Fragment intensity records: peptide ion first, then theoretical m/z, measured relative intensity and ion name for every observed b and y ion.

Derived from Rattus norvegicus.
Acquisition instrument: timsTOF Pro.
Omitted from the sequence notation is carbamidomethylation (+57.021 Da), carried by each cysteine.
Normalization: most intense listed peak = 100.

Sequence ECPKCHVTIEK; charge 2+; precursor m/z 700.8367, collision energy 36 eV
276.155 <100%> = y2
490.287 <50%> = y4
589.356 <55%> = y5
726.414 <45%> = y6
886.445 <65%> = y7
1111.593 <30%> = y9

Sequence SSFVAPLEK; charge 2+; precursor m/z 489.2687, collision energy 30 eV
276.155 <40%> = y2
421.208 <30%> = b4
486.292 <71%> = y4
492.245 <49%> = b5
557.329 <100%> = y5
656.398 <65%> = y6
803.466 <34%> = y7
890.498 <21%> = y8

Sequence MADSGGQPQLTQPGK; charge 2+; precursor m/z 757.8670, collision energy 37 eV
301.187 <100%> = y3
405.144 <26%> = b4
519.187 <34%> = b6
530.293 <60%> = y5
643.377 <33%> = y6
647.245 <23%> = b7
771.436 <38%> = y7
868.489 <26%> = y8
1053.569 <20%> = y10
1086.488 <40%> = b11
1110.590 <12%> = y11
1197.622 <43%> = y12
1214.547 <34%> = b12
1312.649 <14%> = y13

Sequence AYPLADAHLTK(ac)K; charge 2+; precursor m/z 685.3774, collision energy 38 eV
235.108 <85%> = b2
317.218 <82%> = y2
332.160 <100%> = b3
418.266 <72%> = y3
516.282 <69%> = b5
531.350 <71%> = y4
668.409 <66%> = y5
739.446 <82%> = y6
854.473 <45%> = y7
925.510 <75%> = y8
1038.594 <65%> = y9
1135.647 <79%> = y10
1223.642 <51%> = b11

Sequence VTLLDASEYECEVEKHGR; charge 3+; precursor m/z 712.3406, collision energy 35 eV
369.199 <77%> = y3
427.292 <36%> = b4
507.743 <50%> = y8^2
572.264 <89%> = y9^2
626.337 <52%> = y5
653.796 <100%> = y10^2
761.833 <55%> = y12^2
797.352 <82%> = y13^2
854.865 <58%> = y14^2
911.407 <65%> = y15^2
967.949 <63%> = y16^2
1014.479 <38%> = y8
1121.536 <41%> = b10
1435.627 <20%> = y11

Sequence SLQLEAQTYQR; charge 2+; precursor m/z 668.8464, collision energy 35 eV
303.178 <73%> = y2
567.289 <100%> = y4
571.309 <50%> = b5
766.384 <57%> = y6
895.427 <37%> = y7
1008.511 <43%> = y8
1136.569 <81%> = y9

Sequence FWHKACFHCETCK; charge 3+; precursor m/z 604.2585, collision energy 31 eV
307.143 <31%> = y2
334.155 <29%> = b2
417.665 <27%> = y6^2
471.214 <31%> = b3
491.199 <21%> = y7^2
537.234 <21%> = y4
557.756 <22%> = b8^2
599.309 <17%> = b4
606.733 <30%> = y9^2
637.771 <17%> = b9^2
670.781 <42%> = y10^2
697.264 <26%> = y5
739.310 <100%> = y11^2
752.816 <33%> = b11^2
830.377 <15%> = b6
832.350 <38%> = y12^2
832.831 <21%> = b12^2
834.323 <42%> = y6
977.445 <18%> = b7
981.392 <22%> = y7